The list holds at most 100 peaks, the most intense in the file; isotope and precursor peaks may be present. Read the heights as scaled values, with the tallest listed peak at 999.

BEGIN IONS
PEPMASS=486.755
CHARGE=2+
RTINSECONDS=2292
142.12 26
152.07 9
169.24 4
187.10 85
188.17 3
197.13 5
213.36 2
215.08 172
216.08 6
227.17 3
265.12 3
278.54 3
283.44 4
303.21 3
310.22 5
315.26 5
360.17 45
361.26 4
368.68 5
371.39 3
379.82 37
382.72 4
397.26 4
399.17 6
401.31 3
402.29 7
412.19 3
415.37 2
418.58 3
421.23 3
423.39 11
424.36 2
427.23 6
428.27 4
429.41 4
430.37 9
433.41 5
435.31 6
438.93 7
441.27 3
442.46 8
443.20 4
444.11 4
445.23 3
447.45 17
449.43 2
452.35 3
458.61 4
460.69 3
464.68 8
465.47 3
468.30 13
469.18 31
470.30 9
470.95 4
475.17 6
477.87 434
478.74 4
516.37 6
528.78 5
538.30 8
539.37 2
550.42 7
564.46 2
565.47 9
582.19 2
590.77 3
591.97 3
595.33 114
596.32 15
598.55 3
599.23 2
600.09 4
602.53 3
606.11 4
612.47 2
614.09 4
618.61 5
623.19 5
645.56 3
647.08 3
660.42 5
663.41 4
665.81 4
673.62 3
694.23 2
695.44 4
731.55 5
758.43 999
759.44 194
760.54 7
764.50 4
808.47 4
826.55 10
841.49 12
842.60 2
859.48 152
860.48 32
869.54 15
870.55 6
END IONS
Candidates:
  ITYGDLYK (confidence 0.99)
Chemical formula: C46H69N9O14
Monoisotopic mass: 971.4964 Da
Observed mass: 971.495 Da
Peak labels: 758.43 = y6; 477.87 = p-H2O 2+; 759.44 = y6 iso1; 215.08 = b2; 859.48 = y7; 595.33 = y5; 187.10 = a2; 360.17 = b3-H2O; 379.82 = y6 2+; 860.48 = y7 iso1; 596.32 = y5 iso1; 361.26 = b3-H2O iso1

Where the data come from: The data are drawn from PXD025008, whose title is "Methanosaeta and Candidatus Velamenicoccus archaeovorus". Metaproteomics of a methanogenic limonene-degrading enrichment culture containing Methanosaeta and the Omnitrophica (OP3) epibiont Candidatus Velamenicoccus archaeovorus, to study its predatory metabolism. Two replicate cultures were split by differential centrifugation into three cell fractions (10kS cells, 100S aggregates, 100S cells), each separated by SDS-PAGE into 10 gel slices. Experimental condition: run type: fraction series; organism: Methanosaeta and Candidatus Velamenicoccus archaeovorus (enrichment culture); material: cells; medium: methanogenic medium with limonene as carbon source; fraction: gel slice 01. The enzyme used for digestion was trypsin. Mass spectrometer LTQ Orbitrap Velos, fragmentation CID. Fragment m/z values are accurate only to about 0.5.